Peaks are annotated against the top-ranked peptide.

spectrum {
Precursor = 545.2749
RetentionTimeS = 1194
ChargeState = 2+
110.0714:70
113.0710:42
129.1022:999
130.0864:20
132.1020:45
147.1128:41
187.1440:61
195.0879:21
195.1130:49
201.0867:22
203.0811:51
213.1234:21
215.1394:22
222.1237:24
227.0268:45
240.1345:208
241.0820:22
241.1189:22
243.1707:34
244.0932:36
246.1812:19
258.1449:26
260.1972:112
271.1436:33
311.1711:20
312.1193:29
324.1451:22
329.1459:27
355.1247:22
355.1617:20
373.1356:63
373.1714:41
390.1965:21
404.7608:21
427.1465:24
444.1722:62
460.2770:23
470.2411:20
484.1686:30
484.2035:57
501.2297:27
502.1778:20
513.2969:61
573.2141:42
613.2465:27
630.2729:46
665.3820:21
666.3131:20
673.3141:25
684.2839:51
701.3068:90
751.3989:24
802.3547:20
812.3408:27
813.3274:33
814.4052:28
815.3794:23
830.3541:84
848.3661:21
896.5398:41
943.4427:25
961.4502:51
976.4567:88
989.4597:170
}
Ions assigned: 132.10 y1 +L, 260.20 y2 +K, 460.28 y4 +AE, 961.45 y8, 258.14 b2 +KE, 373.17 b3 +D, 501.23 b4 +Q, 630.27 b5 +E, 701.31 b6 +A, 830.35 b7 +E, 243.17 y2-NH3, 815.38 y7-NH3, 943.44 y8-H2O, 240.13 b2-H2O, 241.12 b2-NH3, 355.16 b3-H2O, 484.20 b4-NH3, 613.25 b5-NH3, 684.28 b6-NH3, 812.34 b7-H2O, 813.33 b7-NH3, 673.31 a6, 802.35 a7, 329.15 internal-QEA, 355.12 internal-EDQ-H2O, 373.14 internal-EDQ, 444.17 internal-DQEA, 502.18 internal-EDQE
Assignment: KEDQEAEKL (prob. 99%)
Molecular formula: C45H76N12O19; Matched intensity: 36%; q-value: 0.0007; Source protein: E3 ubiquitin-protein ligase TRIM22 (TRIM22, Q8IYM9); Position in protein: 153-161; Species: Homo sapiens

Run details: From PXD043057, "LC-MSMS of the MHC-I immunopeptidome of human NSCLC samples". The biological source of the sample is Homo sapiens. Experimental condition: material: lung tumor tissue; clinical group: non-small cell lung carcinoma; extract: MHC class I immunoprecipitation (W6/32), eluted peptides. Note that the peptides were measured with no protease digestion. Measurements were performed with orbitrap as the instrument.